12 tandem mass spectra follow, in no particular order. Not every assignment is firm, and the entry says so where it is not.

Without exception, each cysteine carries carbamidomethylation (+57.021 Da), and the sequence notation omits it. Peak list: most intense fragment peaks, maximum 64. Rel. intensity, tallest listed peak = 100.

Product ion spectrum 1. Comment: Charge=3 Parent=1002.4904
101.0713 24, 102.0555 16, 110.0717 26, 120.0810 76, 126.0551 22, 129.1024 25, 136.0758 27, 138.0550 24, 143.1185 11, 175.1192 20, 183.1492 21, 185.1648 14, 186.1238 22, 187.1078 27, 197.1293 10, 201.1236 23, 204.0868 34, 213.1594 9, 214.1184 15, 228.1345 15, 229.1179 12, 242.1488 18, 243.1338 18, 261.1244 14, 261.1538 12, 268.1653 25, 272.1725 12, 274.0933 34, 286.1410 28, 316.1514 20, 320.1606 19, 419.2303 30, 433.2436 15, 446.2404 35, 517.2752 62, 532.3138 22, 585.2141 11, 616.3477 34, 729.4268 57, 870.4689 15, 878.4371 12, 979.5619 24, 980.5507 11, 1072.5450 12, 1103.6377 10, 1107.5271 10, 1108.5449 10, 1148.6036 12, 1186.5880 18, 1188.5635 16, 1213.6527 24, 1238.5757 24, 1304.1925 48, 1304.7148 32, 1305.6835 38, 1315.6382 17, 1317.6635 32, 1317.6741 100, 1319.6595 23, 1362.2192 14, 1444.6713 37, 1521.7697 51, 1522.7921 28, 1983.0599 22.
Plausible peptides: {"SVEVFDLPEN[Deamidated]EDISLPLDMDSAQSLLK": 0.35}
Ions assigned: y10 1107.5271; y12 1317.6741; y20(2+) 1108.5449; b2 187.1078; b3 316.1514; y1-H2O 129.1024; Imm-Q 101.0713; Imm-E 102.0555; Imm-F 120.0810

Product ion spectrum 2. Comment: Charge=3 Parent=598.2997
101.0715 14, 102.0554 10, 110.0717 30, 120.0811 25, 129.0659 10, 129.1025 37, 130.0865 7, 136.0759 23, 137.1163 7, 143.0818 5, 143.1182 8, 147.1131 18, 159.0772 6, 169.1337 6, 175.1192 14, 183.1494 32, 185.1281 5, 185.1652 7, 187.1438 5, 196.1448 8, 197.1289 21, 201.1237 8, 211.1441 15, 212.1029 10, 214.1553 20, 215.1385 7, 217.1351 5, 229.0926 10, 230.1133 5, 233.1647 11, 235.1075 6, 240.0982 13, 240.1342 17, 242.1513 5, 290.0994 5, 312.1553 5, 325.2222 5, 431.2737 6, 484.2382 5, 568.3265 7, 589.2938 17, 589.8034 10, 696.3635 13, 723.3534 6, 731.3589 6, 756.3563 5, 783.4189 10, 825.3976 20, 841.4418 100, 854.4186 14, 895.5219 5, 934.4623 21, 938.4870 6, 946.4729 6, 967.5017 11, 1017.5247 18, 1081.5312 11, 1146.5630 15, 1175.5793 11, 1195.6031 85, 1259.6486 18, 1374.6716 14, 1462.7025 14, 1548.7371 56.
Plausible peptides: {"QISSDLEAYSQHAGRK via the M+3 peak": 0.99}
Modifications: none; Calculated mass: 1788.8755 Da; Explained intensity: 35%
Ions assigned: y1 147.1131; y4 431.2737; y5 568.3265; y7 783.4189; y8 946.4729; y9 1017.5247; y10 1146.5630; y11 1259.6486; y12 1374.6716; y13(2+) 731.3589; y14 1548.7371; b2 242.1513; y1-H2O 129.1025; y1-NH3 130.0865; b3-NH3 312.1553; a1 101.0715; a2 214.1553; SSD internal 290.0994; Imm-E 102.0554; Imm-H 110.0717; Imm-Y 136.0759

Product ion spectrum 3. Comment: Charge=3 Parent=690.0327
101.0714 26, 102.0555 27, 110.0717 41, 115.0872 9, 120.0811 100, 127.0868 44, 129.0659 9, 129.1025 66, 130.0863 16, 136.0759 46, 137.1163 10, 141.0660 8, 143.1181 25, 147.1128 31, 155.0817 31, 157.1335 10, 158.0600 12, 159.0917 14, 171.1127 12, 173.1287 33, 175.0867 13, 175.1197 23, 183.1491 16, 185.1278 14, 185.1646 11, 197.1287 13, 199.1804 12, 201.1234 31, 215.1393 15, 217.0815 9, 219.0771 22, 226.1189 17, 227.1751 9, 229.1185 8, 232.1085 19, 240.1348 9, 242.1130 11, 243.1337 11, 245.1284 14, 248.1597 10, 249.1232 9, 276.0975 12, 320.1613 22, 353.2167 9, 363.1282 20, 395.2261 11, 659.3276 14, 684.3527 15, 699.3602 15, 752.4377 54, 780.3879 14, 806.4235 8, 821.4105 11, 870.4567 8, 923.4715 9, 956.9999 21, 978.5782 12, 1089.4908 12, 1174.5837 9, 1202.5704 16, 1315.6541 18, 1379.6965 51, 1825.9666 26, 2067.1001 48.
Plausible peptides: {"GPSSQAMHVGHLIPFLFTK via the M+1 peak": 0.99}
Modifications: none; Calculated mass: 2066.0772 Da; Explained intensity: 42%
Ions assigned: y1 147.1128; y2 248.1597; y3 395.2261; y6 752.4377; y16 1825.9666; y17(2+) 956.9999; b2 155.0817; b3 242.1130; b11 1089.4908; b12 1202.5704; b13 1315.6541; b15(2+) 780.3879; y1-H2O 129.1025; y1-NH3 130.0863; a2 127.0868; Imm-Q 101.0714; Imm-H 110.0717; Imm-F 120.0811

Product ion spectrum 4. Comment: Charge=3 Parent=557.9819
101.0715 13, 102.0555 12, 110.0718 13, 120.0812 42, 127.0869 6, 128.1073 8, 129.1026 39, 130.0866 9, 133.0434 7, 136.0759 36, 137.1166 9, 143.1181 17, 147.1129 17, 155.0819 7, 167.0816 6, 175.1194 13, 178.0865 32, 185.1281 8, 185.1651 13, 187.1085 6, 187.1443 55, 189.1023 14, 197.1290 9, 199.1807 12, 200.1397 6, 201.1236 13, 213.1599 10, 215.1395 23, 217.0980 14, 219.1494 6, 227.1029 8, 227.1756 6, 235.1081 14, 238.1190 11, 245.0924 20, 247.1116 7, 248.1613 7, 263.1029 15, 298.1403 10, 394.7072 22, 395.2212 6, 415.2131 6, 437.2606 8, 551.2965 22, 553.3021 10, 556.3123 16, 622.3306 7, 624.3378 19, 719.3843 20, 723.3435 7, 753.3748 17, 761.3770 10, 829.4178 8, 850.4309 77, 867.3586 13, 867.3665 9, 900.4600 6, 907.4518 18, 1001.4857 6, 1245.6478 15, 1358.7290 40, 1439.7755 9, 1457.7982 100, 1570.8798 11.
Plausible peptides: unknown

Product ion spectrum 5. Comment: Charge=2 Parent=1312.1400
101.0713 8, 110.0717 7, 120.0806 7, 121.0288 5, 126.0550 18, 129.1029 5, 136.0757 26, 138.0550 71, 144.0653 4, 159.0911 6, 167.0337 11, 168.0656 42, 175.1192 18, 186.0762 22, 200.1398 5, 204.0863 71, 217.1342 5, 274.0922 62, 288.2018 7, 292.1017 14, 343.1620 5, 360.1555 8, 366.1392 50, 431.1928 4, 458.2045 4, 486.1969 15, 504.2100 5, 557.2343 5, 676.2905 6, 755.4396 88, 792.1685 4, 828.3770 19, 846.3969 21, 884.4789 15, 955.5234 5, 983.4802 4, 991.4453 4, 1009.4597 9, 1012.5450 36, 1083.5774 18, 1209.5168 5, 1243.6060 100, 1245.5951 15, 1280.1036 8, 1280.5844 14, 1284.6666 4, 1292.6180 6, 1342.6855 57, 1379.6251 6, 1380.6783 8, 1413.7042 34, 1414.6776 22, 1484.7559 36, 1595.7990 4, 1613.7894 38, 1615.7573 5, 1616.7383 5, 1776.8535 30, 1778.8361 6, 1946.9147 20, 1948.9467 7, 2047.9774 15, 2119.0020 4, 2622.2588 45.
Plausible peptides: {"SGPFDATGLYEAAVCAGAEPLQELR via the M+1 peak": 0.90}
Modifications: only the fixed ones; Calculated mass: 2621.2432 Da; Explained intensity: 57%
Ions assigned: y1 175.1192; y2 288.2018; y6 755.4396; y7 884.4789; y8 955.5234; y9 1012.5450; y10 1083.5774; y11 1243.6060; y12 1342.6855; y13 1413.7042; y14 1484.7559; y15 1613.7894; y16 1776.8535; y19 2047.9774; b5 504.2100; b7 676.2905; b9 846.3969; b10 1009.4597; b13 1280.5844; b14 1379.6251; y15-H2O 1595.7990; b5-H2O 486.1969; b6-H2O 557.2343; b9-H2O 828.3770; b10-H2O 991.4453; precursor 2622.2588; PFD internal 360.1555; PFDA internal 431.1928; Imm-Q 101.0713; Imm-F 120.0806; Imm-Y 136.0757

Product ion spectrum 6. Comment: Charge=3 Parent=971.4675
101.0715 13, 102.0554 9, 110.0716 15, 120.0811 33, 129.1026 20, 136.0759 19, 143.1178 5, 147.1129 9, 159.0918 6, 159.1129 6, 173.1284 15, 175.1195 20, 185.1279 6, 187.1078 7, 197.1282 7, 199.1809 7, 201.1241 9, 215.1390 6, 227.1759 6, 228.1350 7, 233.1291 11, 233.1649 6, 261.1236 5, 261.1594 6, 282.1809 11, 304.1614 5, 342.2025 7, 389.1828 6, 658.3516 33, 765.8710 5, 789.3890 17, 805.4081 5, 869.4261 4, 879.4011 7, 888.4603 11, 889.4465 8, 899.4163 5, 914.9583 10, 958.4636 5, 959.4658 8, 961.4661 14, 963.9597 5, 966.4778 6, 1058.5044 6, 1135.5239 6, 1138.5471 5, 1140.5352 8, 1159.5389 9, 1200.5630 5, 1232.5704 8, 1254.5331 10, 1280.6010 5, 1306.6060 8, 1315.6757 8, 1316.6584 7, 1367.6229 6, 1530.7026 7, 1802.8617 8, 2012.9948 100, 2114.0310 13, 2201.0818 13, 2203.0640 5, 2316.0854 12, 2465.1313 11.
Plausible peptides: {"VSLFM[Oxidation]DSTPLGSEDVGQEIVMPKEER via the M+3 peak": 0.95}
Modifications: oxidation on M5; Calculated mass: 2908.3834 Da; Explained intensity: 54%
Ions assigned: y1 175.1195; y2 304.1614; y5 658.3516; y6 789.3890; y7 888.4603; y11 1315.6757; y16 1802.8617; y17(2+) 958.4636; y18 2012.9948; y19 2114.0310; y20 2201.0818; y21 2316.0854; b2 187.1078; b3-H2O 282.1809; b8-H2O 879.4011; a2 159.1129; SL-CO internal 173.1284; SL internal 201.1241; LF-CO internal 233.1649; LF internal 261.1594; EIV internal 342.2025; Imm-Q 101.0715; Imm-E 102.0554; Imm-F 120.0811

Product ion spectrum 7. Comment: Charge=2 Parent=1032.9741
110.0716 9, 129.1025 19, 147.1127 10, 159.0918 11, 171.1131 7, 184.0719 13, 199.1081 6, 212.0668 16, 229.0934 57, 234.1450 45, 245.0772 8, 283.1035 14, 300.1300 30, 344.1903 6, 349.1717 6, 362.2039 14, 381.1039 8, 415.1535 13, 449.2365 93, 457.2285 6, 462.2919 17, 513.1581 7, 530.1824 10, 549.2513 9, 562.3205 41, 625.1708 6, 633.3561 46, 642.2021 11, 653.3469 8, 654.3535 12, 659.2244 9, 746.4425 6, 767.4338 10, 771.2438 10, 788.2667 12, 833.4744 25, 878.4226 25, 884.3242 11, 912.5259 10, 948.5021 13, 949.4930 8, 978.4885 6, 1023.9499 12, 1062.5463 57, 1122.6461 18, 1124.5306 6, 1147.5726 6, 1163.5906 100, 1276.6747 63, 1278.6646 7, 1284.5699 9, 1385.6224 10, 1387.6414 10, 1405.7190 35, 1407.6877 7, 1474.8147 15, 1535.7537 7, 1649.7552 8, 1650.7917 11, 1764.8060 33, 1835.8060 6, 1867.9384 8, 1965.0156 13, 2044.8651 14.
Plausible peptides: {"NNADDEELTNDSLALSQSK via the M+1 peak": 0.99}
Modifications: none; Calculated mass: 2062.9291 Da; Explained intensity: 71%
Ions assigned: y1 147.1127; y2 234.1450; y3 362.2039; y4 449.2365; y5 562.3205; y6 633.3561; y7 746.4425; y8 833.4744; y9 948.5021; y10 1062.5463; y11 1163.5906; y12 1276.6747; y13 1405.7190; y16 1764.8060; b2 229.0934; b3 300.1300; b4 415.1535; b5 530.1824; b6 659.2244; b7 788.2667; y1-H2O 129.1025; y3-H2O 344.1903; b2-NH3 212.0668; b3-NH3 283.1035; b5-NH3 513.1581; b6-NH3 642.2021; b7-NH3 771.2438; b8-NH3 884.3242; precursor-NH3(2+) 1023.9499; DE internal 245.0772

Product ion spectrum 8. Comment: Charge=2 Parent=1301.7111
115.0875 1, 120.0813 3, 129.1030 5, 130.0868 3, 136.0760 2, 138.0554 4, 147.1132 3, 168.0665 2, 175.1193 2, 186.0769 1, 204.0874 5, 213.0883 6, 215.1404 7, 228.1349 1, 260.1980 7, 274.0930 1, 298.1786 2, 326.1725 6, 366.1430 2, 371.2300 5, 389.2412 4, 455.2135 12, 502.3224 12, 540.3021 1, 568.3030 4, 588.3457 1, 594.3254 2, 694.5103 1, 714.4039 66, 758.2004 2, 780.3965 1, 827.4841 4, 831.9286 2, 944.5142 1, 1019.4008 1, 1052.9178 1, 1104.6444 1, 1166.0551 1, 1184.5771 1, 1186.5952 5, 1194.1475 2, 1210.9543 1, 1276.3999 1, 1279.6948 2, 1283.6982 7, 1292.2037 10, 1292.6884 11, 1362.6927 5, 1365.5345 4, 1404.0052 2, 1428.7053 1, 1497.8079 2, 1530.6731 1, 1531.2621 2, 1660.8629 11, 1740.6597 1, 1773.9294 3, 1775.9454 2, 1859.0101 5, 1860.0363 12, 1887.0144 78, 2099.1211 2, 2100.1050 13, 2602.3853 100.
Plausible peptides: {"TLVQNNCLSRPTIYLIPDIELK via the M+2 peak": 0.90}
Modifications: only the fixed ones; Calculated mass: 2599.4044 Da; Explained intensity: 55%
Ions assigned: y1 147.1132; y2 260.1980; y3 389.2412; y4 502.3224; y6 714.4039; y7 827.4841; b2 215.1404; b10 1186.5952; b13 1497.8079; b14 1660.8629; b15 1773.9294; b16 1887.0144; b18 2099.1211; y1-H2O 129.1030; y1-NH3 130.0868; y3-H2O 371.2300; precursor-NH3(2+) 1292.2037; PD internal 213.0883; VQ internal 228.1349; IPD internal 326.1725; PDIE internal 455.2135; PDIEL internal 568.3030; Imm-Y 136.0760

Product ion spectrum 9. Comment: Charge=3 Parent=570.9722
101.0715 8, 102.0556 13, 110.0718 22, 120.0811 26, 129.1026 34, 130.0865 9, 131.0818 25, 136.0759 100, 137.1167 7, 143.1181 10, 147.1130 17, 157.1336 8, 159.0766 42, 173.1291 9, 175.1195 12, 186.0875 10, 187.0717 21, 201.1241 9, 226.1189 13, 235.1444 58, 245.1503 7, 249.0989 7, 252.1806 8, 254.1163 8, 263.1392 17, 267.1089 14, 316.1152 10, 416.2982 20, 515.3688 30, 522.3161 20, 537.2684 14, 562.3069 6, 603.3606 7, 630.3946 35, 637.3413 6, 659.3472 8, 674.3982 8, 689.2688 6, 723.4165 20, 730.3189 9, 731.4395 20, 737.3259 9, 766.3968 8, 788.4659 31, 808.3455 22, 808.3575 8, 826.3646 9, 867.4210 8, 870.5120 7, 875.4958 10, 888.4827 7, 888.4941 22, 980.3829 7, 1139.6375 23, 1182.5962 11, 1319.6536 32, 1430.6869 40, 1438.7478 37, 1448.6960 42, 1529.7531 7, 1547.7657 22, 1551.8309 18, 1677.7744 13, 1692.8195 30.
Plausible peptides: {"SALSSAALDKPAHQWK via the M+1 peak": 0.35}
Ions assigned: y1 147.1130; y6 766.3968; y13 1438.7478; y14 1551.8309; b2 159.0766; y1-H2O 129.1026; y1-NH3 130.0865; a2 131.0818; Imm-Q 101.0715; Imm-H 110.0718

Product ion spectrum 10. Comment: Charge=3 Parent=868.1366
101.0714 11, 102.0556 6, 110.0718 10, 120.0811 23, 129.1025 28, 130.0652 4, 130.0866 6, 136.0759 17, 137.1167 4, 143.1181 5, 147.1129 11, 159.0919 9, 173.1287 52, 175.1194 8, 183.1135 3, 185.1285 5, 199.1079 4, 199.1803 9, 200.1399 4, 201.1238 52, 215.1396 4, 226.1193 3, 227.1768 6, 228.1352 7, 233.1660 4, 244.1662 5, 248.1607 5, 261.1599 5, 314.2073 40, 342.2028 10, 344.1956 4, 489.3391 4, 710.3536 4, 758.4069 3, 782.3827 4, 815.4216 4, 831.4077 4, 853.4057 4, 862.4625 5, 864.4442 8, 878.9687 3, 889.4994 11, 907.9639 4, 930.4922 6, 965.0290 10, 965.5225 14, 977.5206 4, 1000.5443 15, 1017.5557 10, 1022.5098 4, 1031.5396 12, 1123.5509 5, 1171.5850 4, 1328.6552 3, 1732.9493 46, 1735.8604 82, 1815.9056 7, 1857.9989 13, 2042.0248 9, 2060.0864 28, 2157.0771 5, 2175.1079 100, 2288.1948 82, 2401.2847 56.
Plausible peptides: {"SILLDMATRPSGQTLQGVEDKITK via the M+1 peak": 0.99}
Modifications: none; Calculated mass: 2600.3844 Da; Explained intensity: 61%
Ions assigned: y1 147.1129; y2 248.1607; y4 489.3391; y8 889.4994; y9 1017.5557; y17 1857.9989; y18(2+) 965.0290; y19 2060.0864; y20 2175.1079; y21 2288.1948; y22 2401.2847; b2 201.1238; b3 314.2073; y1-H2O 129.1025; y1-NH3 130.0866; b2-H2O 183.1135; a2 173.1287; IL-CO internal 199.1803; TL internal 215.1396; IL internal 227.1768; LLD internal 342.2028; Imm-Q 101.0714; Imm-E 102.0556; y18(2+) 13C 965.5225

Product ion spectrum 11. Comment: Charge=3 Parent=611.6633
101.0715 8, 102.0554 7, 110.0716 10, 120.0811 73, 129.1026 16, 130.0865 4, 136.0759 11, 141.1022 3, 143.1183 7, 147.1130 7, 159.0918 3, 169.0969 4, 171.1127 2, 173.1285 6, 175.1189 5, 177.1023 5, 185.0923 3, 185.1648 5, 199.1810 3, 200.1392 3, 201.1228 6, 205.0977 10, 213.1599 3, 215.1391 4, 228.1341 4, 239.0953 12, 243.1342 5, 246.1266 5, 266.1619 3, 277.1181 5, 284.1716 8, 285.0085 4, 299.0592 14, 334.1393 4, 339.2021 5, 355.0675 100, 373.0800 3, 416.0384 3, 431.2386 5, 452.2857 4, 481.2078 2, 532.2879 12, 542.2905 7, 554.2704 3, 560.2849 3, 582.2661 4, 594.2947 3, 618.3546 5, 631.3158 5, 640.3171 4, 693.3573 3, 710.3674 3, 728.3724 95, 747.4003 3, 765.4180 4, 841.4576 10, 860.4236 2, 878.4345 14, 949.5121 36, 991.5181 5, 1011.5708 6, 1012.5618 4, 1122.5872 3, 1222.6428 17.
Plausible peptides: {"FGFELVQGLLPAEFHK via the M+1 peak": 0.99}
Modifications: none; Calculated mass: 1830.9669 Da; Explained intensity: 57%
Ions assigned: y1 147.1130; y2 284.1716; y3 431.2386; y4 560.2849; y5 631.3158; y6 728.3724; y7 841.4576; y9 1011.5708; b2 205.0977; b4 481.2078; b5 594.2947; b6 693.3573; b8 878.4345; b9 991.5181; y1-H2O 129.1026; y1-NH3 130.0865; y2-H2O 266.1619; y6-H2O 710.3674; y10-NH3 1122.5872; b8-H2O 860.4236; a2 177.1023; PA-CO internal 141.1022; GL-CO internal 143.1183; PA internal 169.0969; GL internal 171.1127; LV-CO internal 185.1648; VQ-CO internal 200.1392; LV internal 213.1599; EL-CO internal 215.1391; VQ internal 228.1341; EL internal 243.1342; FE internal 277.1181; GFE internal 334.1393; PAEFH internal 582.2661; Imm-Q 101.0715; Imm-E 102.0554; Imm-H 110.0716; Imm-F 120.0811

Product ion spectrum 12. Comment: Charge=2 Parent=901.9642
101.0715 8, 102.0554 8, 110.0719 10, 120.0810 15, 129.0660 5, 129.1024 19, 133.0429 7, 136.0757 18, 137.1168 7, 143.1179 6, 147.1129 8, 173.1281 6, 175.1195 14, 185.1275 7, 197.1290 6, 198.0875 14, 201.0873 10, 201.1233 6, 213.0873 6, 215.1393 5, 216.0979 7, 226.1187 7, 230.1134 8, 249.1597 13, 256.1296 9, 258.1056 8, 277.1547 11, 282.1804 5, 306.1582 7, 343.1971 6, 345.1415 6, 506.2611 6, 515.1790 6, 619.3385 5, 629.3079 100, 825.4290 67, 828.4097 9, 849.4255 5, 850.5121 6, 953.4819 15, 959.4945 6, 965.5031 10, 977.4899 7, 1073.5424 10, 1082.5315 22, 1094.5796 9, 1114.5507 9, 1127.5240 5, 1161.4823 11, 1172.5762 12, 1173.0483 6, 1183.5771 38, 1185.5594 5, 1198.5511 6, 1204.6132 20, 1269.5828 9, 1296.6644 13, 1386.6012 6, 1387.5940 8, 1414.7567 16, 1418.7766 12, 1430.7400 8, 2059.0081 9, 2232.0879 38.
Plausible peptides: {"YLTQLTEQPVPPEMR via the M+1 peak": 0.99}
Modifications: none; Calculated mass: 1800.9080 Da; Explained intensity: 50%
Ions assigned: y1 175.1195; y2 306.1582; y5 629.3079; y7 825.4290; y8 953.4819; y9 1082.5315; y10 1183.5771; y11 1296.6644; b2 277.1547; b4 506.2611; b5 619.3385; b7 849.4255; b8 977.4899; b8-H2O 959.4945; a2 249.1597; PV internal 197.1290; LT internal 215.1393; QP internal 226.1187; TQ internal 230.1134; LTQ internal 343.1971; Imm-Q 101.0715; Imm-E 102.0554; Imm-Y 136.0757

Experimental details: The sample derives from Gallus gallus. Peptides were produced with trypsin as the protease. Mass spectrometer used: LTQ Orbitrap Velos.